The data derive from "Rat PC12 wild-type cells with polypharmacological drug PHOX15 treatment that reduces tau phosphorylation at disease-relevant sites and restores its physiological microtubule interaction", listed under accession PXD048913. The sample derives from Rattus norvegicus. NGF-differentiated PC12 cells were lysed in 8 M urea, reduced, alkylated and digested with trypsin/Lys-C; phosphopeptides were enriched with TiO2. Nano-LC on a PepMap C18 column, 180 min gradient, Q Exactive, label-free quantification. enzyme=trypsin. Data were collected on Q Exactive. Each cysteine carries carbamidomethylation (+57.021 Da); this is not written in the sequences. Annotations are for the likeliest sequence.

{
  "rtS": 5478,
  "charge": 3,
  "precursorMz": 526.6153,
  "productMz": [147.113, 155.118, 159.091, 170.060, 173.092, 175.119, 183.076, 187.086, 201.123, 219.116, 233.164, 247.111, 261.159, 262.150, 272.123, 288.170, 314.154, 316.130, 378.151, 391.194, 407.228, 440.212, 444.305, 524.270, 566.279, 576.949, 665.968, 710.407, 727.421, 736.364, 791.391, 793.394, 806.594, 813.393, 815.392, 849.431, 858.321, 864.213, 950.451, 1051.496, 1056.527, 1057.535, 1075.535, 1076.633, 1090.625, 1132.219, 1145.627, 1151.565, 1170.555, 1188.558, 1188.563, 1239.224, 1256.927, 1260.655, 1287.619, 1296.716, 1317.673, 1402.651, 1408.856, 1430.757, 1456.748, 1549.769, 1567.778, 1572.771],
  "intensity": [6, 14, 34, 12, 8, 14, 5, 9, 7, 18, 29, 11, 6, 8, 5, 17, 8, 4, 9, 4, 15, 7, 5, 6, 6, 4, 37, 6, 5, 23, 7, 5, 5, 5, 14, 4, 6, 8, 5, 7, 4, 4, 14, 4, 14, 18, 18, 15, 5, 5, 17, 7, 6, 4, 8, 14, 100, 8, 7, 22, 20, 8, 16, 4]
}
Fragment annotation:
- 175.12: y1
- 233.16: a2
- 261.16: b2
- 262.15: y2
- 272.12: internal GDV
- 391.19: y3
- 1145.63: y10
- 1260.66: y11
- 1317.67: y12
- 1430.76: y13
First choice: FLGDVVLTARDESR
Probability: 98%
Mods: none | Theoretical neutral mass: 1576.8209 Da | Share of listed intensity explained: 28% | Bonds covered: 7 of 13 | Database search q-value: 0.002
Probably mixed in: M[+15.9949]VMPGGIDVHTHFQMPYK, 4+, precursor 526.75. Ions: y1 147.11, b2 247.11, b3 378.15, y3 407.23, y6 813.39, y7 950.45, y8 1051.50, y9 1188.56, y11 1402.65, y13 1572.77